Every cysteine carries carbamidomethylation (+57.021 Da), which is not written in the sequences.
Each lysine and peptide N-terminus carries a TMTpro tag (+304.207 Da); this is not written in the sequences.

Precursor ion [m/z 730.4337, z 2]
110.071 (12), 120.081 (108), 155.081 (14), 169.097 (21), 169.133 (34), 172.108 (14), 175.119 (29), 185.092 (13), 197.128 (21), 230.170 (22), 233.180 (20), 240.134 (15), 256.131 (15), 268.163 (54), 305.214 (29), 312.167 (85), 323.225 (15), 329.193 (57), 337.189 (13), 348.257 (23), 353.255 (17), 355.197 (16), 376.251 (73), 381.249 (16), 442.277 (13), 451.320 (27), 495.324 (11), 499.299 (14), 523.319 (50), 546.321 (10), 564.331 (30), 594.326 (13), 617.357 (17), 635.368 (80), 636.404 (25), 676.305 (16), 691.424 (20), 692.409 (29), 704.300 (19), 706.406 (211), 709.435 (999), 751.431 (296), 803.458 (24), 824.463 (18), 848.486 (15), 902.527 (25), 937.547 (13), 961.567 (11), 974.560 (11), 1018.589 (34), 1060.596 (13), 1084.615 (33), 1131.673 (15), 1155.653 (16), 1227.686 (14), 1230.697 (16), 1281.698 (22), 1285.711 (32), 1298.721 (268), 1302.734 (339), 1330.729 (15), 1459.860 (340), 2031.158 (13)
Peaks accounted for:
mz,ion
175.119,y1 +R
329.193,y3 +PG
442.277,y4 +L
499.299,y5 +G
709.435,y7 +PL
824.463,y8 +D
937.547,y9 +I
1084.615,y10 +F
376.251,b1 +A
523.319,b2 +F
636.404,b3 +I
751.431,b4 +D
848.486,b5 +P
961.567,b6 +L
1018.589,b7 +G
1131.673,b8 +L
312.167,y3-NH3
692.409,y7-NH3
348.257,a1
495.324,a2
1459.860,precursor
155.081,PG internal
268.163,PLG internal
381.249,PLGL internal
120.081,imm(F)
305.214,whole tag
Proposed peptides:
- AFIDPLGLPGR (confidence 99%)
PTMs: only the fixed ones
Elemental formula: C62[13C]7H111N15[15N]2O17
Precursor mass error: +0.6 ppm
Bonds covered: 9 of 10
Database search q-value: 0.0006
Precursor neutral mass: 1458.853 Da
Order taken from the database: P9-G10

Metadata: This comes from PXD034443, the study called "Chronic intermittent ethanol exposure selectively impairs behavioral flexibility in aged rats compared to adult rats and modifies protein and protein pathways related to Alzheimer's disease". organism=Rattus norvegicus. Sample details: material: hippocampus; time: aged (70 weeks old at start); tmt mix: ethanol gavage and water gavage rats; fraction: 12. Digestion of the proteins employed trypsin. Mass spectrometer: Q Exactive HF.